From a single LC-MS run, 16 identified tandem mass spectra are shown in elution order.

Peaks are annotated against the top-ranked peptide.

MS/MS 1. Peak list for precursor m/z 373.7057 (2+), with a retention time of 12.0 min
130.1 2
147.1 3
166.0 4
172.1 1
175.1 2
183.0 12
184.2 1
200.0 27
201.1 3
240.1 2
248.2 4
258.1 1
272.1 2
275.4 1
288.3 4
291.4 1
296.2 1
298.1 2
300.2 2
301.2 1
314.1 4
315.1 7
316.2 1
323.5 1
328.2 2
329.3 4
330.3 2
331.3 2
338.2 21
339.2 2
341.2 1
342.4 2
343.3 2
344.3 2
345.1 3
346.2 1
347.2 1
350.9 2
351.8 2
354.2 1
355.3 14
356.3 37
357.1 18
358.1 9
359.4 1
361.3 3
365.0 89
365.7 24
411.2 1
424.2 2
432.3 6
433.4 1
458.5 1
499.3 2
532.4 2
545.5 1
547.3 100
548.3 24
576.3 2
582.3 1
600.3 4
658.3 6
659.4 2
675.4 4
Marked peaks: 147.1 (y1); 183.0 (b2-NH3); 200.0 (b2); 248.2 (y2); 315.1 (b3); 338.2 (y6^2); 343.3 (y3-H2O); 344.3 (y3-NH3); 361.3 (y3); 365.0 (parent-H2O^2); 432.3 (y4); 433.4 (y4 M+1); 499.3 (b5); 547.3 (y5); 548.3 (y5 M+1); 600.3 (b6); 658.3 (y6-NH3); 659.4 (y6-NH3 M+1); 675.4 (y6)
ID: AQDALTK
Match confidence: 0.98
Runners-up: none
Modifications: none
Calculated mass: 745.3970 Da
Cleavages seen: 6 of 6

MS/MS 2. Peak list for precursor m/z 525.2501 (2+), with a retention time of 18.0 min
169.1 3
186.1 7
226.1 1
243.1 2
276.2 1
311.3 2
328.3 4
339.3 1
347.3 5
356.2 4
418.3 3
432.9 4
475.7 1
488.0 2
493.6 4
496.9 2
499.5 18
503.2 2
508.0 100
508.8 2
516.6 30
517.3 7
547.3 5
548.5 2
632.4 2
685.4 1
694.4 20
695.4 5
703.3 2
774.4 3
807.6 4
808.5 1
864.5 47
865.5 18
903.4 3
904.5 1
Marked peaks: 169.1 (b2-NH3); 186.1 (b2); 243.1 (b3); 276.2 (y2); 328.3 (a4); 347.3 (y3); 356.2 (b4); 418.3 (y4); 432.9 (y8^2); 503.2 (b5); 516.6 (parent-H2O^2); 547.3 (y5); 548.5 (y5 M+1); 694.4 (y6); 695.4 (y6 M+1); 703.3 (b7); 774.4 (b8); 807.6 (y7); 808.5 (y7 M+1); 864.5 (y8); 865.5 (y8 M+1); 903.4 (b9); 904.5 (b9 M+1)
ID: GQGIM(ox)EAAEK
Match confidence: 0.99
Runners-up: none
Modifications: oxidation on M5
Calculated mass: 1048.4859 Da
Cleavages seen: 8 of 9

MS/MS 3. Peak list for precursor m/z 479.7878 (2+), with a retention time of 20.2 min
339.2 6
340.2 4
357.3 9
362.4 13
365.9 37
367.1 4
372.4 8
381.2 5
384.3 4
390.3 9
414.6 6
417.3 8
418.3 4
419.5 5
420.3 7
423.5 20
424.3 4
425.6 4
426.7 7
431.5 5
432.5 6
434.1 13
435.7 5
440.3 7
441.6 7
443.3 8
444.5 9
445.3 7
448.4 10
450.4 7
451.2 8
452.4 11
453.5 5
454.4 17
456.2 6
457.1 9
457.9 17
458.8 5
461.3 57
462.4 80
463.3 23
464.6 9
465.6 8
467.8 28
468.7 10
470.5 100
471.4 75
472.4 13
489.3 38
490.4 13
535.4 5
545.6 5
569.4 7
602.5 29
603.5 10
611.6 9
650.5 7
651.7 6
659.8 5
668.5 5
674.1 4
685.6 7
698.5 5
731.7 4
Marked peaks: 339.2 (b3-H2O); 357.3 (b3); 365.9 (y6^2); 390.3 (y3); 423.5 (y7^2); 452.4 (b4-H2O); 489.3 (y4); 490.4 (y4 M+1); 569.4 (b5); 602.5 (y5); 603.5 (y5 M+1)
ID: IDKIVTNR
Match confidence: 0.98
Runners-up: none
Modifications: none
Calculated mass: 957.5607 Da
Cleavages seen: 5 of 7

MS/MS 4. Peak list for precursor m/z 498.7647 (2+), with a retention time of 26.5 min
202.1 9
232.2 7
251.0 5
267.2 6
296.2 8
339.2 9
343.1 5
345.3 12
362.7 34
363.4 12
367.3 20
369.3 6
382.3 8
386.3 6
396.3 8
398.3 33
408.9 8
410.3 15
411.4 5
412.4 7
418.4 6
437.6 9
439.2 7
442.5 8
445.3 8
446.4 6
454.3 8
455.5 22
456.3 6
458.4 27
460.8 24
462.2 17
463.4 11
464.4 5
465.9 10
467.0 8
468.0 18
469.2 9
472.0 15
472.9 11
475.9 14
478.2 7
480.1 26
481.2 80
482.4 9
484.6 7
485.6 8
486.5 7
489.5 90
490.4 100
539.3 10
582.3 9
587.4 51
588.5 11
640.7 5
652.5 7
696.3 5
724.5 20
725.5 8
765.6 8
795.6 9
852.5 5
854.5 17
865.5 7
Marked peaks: 202.1 (b2); 232.2 (y2); 345.3 (y3); 362.7 (y6^2); 398.3 (y7^2); 410.3 (b4); 411.4 (b4 M+1); 455.5 (y8^2); 458.4 (y4); 489.5 (parent-H2O^2); 539.3 (b5); 587.4 (y5); 588.5 (y5 M+1); 724.5 (y6); 725.5 (y6 M+1); 765.6 (b7); 795.6 (y7)
ID: SNAHELLGR
Match confidence: 0.99
Runners-up: none
Modifications: none
Calculated mass: 995.5148 Da
Cleavages seen: 7 of 8
Source protein: Flagellar biosynthesis protein FlhA (flhA, A0AB74QEE4)

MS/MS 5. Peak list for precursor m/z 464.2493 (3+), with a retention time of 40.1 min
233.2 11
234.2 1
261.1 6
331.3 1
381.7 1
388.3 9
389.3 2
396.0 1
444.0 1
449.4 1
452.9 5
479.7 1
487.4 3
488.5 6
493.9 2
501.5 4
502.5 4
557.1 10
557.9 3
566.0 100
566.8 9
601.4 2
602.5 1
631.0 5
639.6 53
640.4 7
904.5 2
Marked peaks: 233.2 (a2); 261.1 (b2); 388.3 (y3); 389.3 (y3 M+1); 452.9 (b7^2); 487.4 (y4); 501.5 (y8^2); 557.1 (y9-H2O^2 or y9-NH3^2); 566.0 (y9^2); 601.4 (y5); 639.6 (y10^2); 904.5 (b7)
ID: LFERDENVIQK
Match confidence: 0.99
Runners-up: none
Modifications: none
Calculated mass: 1389.7252 Da
Cleavages seen: 6 of 10

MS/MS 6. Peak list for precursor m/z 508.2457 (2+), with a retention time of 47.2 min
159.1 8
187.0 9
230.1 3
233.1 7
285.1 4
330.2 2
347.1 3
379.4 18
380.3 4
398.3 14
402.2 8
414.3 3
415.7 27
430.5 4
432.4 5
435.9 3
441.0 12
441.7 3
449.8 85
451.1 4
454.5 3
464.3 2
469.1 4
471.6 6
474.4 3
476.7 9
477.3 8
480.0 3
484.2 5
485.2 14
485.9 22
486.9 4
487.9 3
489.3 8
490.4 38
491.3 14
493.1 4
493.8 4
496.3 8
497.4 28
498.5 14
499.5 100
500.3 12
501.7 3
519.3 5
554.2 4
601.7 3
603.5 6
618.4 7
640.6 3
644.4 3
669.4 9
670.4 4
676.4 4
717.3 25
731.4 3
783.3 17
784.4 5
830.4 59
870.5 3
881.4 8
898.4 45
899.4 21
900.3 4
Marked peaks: 233.1 (y2); 285.1 (b2); 330.2 (y3-NH3); 347.1 (y3); 398.3 (b3); 449.8 (b8^2); 497.4 (b4); 499.5 (parent-H2O^2); 519.3 (y5); 554.2 (b5); 618.4 (y6); 669.4 (b6); 670.4 (b6 M+1); 731.4 (y7); 783.3 (b7); 784.4 (b7 M+1); 881.4 (b8-NH3); 898.4 (b8); 899.4 (b8 M+1)
ID: FHIVGDNDV
Match confidence: 0.99
Runners-up: none
Modifications: none
Calculated mass: 1014.4771 Da
Cleavages seen: 7 of 8

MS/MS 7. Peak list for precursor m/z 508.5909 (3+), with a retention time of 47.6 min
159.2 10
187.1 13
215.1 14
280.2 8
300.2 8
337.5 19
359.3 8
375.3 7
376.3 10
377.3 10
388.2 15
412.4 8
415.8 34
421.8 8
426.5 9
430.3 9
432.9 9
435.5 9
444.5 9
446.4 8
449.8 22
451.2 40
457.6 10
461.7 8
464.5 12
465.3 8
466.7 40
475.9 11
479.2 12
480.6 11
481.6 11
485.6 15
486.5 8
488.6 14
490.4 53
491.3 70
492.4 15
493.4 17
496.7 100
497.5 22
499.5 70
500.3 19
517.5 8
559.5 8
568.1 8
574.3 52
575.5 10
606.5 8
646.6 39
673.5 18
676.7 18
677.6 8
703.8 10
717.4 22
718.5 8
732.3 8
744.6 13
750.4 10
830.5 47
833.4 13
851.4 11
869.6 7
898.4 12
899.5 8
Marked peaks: 187.1 (a2); 215.1 (b2); 337.5 (y6^2); 388.2 (y7^2); 426.5 (b8^2); 466.7 (b9-H2O^2); 475.9 (b9^2); 517.5 (y4); 574.3 (y5); 575.5 (y5 M+1); 673.5 (y6); 732.3 (b7-H2O); 750.4 (b7); 833.4 (b8-H2O); 851.4 (b8)
ID: VDSVEGYTVGQEIK
Match confidence: 0.90
Runners-up: none
Modifications: none
Calculated mass: 1522.7515 Da
Cleavages seen: 5 of 13
Source protein: Large ribosomal subunit protein uL3 (rplC, Q18CG0)

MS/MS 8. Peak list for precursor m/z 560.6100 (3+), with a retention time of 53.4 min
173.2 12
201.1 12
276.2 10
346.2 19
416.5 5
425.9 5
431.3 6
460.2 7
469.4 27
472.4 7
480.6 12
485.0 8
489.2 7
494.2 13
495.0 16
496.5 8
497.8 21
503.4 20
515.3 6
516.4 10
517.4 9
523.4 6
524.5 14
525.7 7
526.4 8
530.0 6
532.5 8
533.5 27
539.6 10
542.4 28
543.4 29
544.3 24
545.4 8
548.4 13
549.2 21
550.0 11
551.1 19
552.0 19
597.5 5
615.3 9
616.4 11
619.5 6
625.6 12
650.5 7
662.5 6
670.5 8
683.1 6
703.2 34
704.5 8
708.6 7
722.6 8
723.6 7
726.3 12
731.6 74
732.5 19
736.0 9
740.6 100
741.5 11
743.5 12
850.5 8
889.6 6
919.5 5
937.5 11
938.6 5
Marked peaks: 173.2 (a2); 201.1 (b2); 276.2 (y2); 425.9 (y7^2); 431.3 (b4); 460.2 (y8-H2O^2); 469.4 (y8^2); 503.4 (y4); 516.4 (a5); 526.4 (b5-H2O); 533.5 (y9^2); 615.3 (b6); 616.4 (y5); 625.6 (y11^2); 683.1 (y12^2); 703.2 (b13^2); 731.6 (y13-H2O^2); 740.6 (y13^2); 743.5 (b7); 850.5 (y7); 937.5 (y8); 938.6 (y8 M+1)
ID: SIDDLAQSM(ox)SLNIEK
Match confidence: 0.99
Runners-up: none
Modifications: oxidation on M9
Calculated mass: 1678.8084 Da
Cleavages seen: 9 of 14
Source protein: Cd(2+)-exporting ATPase (copA_2, A0AB74R8D6)

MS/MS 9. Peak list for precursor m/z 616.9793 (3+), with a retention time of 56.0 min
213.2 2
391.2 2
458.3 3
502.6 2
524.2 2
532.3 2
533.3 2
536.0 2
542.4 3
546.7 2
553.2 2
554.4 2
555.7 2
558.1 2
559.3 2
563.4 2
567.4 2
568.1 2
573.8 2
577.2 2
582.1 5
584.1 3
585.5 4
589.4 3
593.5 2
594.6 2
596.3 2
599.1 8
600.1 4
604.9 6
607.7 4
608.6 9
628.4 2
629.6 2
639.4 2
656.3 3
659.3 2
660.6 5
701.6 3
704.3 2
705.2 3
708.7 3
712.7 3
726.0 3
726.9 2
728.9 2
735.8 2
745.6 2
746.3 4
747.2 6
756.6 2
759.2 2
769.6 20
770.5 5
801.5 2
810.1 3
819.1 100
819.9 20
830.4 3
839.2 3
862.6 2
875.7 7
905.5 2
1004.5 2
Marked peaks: 213.2 (b2); 660.6 (y11^2); 726.0 (y12^2); 769.6 (y13^2); 801.5 (b14^2); 819.1 (y14^2)
ID: VLVSMIEDDNLEKDTK
Match confidence: 0.90
Runners-up: none
Modifications: none
Calculated mass: 1847.9186 Da
Cleavages seen: 5 of 15

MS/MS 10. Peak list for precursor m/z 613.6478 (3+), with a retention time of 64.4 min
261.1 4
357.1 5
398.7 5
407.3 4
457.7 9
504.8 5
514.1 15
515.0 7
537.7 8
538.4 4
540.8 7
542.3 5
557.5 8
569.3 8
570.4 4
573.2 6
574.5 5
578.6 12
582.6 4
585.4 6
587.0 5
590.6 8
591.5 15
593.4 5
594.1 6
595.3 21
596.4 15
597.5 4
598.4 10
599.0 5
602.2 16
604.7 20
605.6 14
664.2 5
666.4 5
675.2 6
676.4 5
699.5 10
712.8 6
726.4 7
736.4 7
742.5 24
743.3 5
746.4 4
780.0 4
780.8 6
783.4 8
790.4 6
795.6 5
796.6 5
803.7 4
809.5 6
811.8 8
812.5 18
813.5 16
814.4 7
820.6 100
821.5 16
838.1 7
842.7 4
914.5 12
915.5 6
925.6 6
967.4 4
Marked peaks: 261.1 (y2); 514.1 (b10^2); 538.4 (y4); 578.6 (b11-H2O^2); 666.4 (y5); 699.5 (b7); 812.5 (b8); 820.6 (y14^2); 914.5 (y7); 915.5 (y7 M+1); 925.6 (b9)
ID: AQPTVSDIITFQNYNK
Match confidence: 0.99
Runners-up: none
Modifications: none
Calculated mass: 1837.9210 Da
Cleavages seen: 8 of 15
Source protein: Cd(2+)-exporting ATPase (copA_2, A0AB74R8D6)

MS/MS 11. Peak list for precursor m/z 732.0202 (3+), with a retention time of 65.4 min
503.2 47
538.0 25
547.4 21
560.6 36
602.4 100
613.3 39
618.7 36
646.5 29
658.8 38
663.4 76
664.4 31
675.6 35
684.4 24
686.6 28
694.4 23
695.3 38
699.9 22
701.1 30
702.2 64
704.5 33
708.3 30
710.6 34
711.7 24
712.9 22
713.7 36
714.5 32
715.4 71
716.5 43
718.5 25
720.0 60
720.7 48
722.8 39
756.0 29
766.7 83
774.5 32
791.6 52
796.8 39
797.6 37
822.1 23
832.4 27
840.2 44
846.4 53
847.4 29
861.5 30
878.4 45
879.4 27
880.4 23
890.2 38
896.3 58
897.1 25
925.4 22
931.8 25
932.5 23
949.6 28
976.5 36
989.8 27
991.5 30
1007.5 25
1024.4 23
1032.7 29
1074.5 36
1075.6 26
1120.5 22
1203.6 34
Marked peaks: 503.2 (y5); 560.6 (y11^2); 602.4 (y6); 613.3 (b6); 684.4 (b7); 715.4 (y7); 716.5 (y7 M+1); 756.0 (y14^2); 791.6 (y15^2); 796.8 (b15^2); 846.4 (y8 or b16^2)
ID: EAQQGVAYLDDGTMIVVDGGR
Match confidence: 0.90
Runners-up: none
Modifications: none
Calculated mass: 2193.0372 Da
Cleavages seen: 6 of 20

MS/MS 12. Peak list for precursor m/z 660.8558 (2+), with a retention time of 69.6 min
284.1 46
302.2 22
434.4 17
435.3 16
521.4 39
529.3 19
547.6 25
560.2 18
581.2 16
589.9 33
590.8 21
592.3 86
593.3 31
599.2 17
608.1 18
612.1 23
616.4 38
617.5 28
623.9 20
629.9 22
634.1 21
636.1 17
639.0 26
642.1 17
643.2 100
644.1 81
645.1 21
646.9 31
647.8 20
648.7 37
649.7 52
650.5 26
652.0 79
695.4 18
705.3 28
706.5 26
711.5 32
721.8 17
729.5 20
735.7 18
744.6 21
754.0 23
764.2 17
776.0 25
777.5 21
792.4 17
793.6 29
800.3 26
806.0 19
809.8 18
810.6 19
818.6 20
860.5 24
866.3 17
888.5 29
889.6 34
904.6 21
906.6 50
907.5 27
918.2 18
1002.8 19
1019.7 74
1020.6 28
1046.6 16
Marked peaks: 284.1 (b3-H2O); 302.2 (b3); 434.4 (y4); 521.4 (y5); 529.3 (b5); 592.3 (y6); 593.3 (y6 M+1); 616.4 (b6); 652.0 (parent-H2O^2); 711.5 (b7-H2O); 729.5 (b7); 792.4 (y8); 888.5 (y9-H2O); 906.6 (y9); 907.5 (y9 M+1); 1019.7 (y10); 1020.6 (y10 M+1)
ID: DSVINSIASSLSK
Match confidence: 0.99
Runners-up: none
Modifications: none
Calculated mass: 1319.6933 Da
Cleavages seen: 7 of 12

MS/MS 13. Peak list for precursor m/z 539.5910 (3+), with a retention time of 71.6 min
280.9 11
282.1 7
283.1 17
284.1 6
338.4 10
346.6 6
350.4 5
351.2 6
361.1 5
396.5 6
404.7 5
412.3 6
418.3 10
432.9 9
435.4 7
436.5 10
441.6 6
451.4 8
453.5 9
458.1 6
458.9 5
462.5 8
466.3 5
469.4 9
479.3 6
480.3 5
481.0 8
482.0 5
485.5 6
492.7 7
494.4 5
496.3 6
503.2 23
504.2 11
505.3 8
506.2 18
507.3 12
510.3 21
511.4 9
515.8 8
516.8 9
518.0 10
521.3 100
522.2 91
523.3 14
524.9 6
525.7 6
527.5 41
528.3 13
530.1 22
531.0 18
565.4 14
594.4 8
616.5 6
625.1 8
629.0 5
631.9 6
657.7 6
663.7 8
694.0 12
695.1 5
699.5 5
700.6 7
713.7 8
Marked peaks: 418.3 (y3); 453.5 (b8-H2O^2); 518.0 (b9-H2O^2); 565.4 (y4)
ID: EFTFSPTLEFENR
Match confidence: 0.90
Runners-up: none
Modifications: none
Calculated mass: 1615.7518 Da
Cleavages seen: 2 of 12

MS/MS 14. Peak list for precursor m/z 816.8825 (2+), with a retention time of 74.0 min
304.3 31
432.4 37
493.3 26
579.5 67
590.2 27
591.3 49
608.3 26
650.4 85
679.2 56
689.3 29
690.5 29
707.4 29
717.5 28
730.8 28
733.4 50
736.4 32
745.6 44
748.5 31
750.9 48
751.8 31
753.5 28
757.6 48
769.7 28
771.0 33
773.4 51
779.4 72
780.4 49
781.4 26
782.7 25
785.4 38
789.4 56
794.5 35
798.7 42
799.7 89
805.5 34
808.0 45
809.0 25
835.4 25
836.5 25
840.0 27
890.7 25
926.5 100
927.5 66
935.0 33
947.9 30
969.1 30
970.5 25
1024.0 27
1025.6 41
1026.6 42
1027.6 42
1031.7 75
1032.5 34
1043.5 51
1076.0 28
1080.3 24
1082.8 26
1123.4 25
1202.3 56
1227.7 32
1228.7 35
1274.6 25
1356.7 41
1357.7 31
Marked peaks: 304.3 (y2); 432.4 (y3); 493.3 (b4); 579.5 (y4); 590.2 (b5-H2O); 608.3 (b5); 650.4 (y5); 707.4 (b6); 779.4 (y6); 808.0 (parent-H2O^2); 836.5 (b7-H2O); 926.5 (y7); 927.5 (y7 M+1); 1025.6 (y8); 1227.7 (y10); 1356.7 (y11); 1357.7 (y11 M+1)
ID: YLESDVFEAFQER
Match confidence: 0.99
Runners-up: none
Modifications: none
Calculated mass: 1631.7468 Da
Cleavages seen: 10 of 12

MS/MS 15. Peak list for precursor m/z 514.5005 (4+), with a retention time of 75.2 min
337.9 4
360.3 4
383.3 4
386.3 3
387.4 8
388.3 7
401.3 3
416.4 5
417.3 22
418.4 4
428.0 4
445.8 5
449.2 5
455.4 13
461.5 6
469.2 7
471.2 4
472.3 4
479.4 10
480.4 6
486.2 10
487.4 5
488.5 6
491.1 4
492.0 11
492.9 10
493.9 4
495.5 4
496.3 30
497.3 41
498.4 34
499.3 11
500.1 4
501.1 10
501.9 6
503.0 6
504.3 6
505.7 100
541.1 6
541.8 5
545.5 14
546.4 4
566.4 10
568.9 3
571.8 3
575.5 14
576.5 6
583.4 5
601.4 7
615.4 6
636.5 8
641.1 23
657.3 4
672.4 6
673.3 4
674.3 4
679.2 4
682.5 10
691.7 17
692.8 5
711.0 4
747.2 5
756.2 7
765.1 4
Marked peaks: 360.3 (y3); 417.3 (y4); 418.4 (y4 M+1); 545.5 (y5); 546.4 (y5 M+1); 566.4 (b9-H2O^2 or b14^3); 575.5 (b9^2); 641.1 (b10^2); 682.5 (b11-H2O^2); 691.7 (b11^2)
ID: EHHIAWVYLMTEQGGQR
Match confidence: 0.90
Runners-up: none
Modifications: none
Calculated mass: 2053.9792 Da
Cleavages seen: 6 of 16

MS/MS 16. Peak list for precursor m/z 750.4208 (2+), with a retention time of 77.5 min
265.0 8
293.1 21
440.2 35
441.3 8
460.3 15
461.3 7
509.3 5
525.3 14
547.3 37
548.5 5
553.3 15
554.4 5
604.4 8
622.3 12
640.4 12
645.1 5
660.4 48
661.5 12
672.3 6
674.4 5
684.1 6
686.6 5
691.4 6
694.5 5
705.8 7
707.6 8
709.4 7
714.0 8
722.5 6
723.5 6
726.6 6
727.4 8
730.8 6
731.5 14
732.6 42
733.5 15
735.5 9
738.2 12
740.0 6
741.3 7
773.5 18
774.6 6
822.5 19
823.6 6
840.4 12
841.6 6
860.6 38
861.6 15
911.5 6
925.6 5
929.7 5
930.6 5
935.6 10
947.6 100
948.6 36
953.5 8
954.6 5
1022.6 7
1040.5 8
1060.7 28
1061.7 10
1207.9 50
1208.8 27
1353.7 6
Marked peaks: 265.0 (a2); 293.1 (b2); 440.2 (b3); 441.3 (b3 M+1); 460.3 (y4); 525.3 (a4); 547.3 (y5); 548.5 (y5 M+1); 553.3 (b4); 554.4 (b4 M+1); 604.4 (y11^2); 622.3 (b5-H2O); 640.4 (b5); 660.4 (y6); 661.5 (y6 M+1); 709.4 (b6-H2O); 727.4 (b6); 773.5 (y7); 774.6 (y7 M+1); 822.5 (b7-H2O); 823.6 (b7-H2O M+1); 840.4 (b7); 841.6 (b7 M+1); 860.6 (y8); 861.6 (y8 M+1); 925.6 (a8); 929.7 (y9-H2O); 930.6 (y9-NH3); 935.6 (b8-H2O); 947.6 (y9); 948.6 (y9 M+1); 953.5 (b8); 954.6 (b8 M+1); 1022.6 (b9-H2O); 1040.5 (b9); 1060.7 (y10); 1061.7 (y10 M+1); 1207.9 (y11); 1208.8 (y11 M+1); 1353.7 (b12)
ID: YEFISSIISSIIK
Match confidence: 0.99
Runners-up: none
Modifications: none
Calculated mass: 1498.8283 Da
Cleavages seen: 9 of 12

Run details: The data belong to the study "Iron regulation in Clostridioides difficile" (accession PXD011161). The sample was obtained from Clostridioides difficile 050-P50-2011. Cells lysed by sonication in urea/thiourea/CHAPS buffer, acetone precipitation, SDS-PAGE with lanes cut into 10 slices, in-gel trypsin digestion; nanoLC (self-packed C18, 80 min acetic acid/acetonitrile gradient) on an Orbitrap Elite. Experimental condition: material: cells (cytoplasmic proteome); genotype: wild type; treatment: low iron; dose: 0.2 µM iron; time: exponential growth phase; medium: Clostridium difficile minimal medium (CDMM). Proteolysis: trypsin. Instrument: LTQ Orbitrap Elite; fragmentation: CID. MS2 resolution: low (0.5 m/z tolerance).